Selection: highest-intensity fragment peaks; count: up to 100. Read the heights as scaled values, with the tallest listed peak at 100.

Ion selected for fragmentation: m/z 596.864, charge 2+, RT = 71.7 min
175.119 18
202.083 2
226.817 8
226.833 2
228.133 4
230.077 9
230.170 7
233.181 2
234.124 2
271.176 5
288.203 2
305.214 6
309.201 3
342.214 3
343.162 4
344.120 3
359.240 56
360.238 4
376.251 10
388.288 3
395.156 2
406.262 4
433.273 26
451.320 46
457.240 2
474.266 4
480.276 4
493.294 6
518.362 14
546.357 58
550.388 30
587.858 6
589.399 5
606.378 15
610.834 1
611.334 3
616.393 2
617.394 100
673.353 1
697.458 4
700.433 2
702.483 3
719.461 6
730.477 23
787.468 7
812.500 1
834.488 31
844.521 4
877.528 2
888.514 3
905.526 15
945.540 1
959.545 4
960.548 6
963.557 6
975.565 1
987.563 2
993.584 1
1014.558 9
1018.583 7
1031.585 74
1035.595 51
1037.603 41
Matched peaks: 359.240 = y3 | 834.488 = b5 | 175.119 = y1 | 905.526 = b6 | 606.378 = b3 | 787.468 = y7 | 305.214 = cleaved tag | 493.294 = b2 | 719.461 = b4 | 587.858 = p-H2O 2+ | 271.176 = y2-NH3 | 406.262 = b1 | 474.266 = y4 | 342.214 = y3-NH3 | 457.240 = y4-NH3 | 288.203 = y2 | 700.433 = y6 | 877.528 = a6
Likeliest peptide: (+304.21)-TSLLDAIR (99%)
Calculated monoisotopic mass: 1191.7148 Da
Explained intensity: 24%
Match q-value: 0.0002
Protein: Translation initiation factor IF-2 (infB, Q6MMS6)
Taxon: Bdellovibrio bacteriovorus

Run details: The sample is from Bdellovibrio bacteriovorus HD100. Recorded for this sample: strain: HD100 and K-12 MG1655; material: cell pellet; genotype: wild type; medium: Ca/HEPES buffer. Proteins were digested with trypsin. Spectrometer: Orbitrap Fusion Lumos.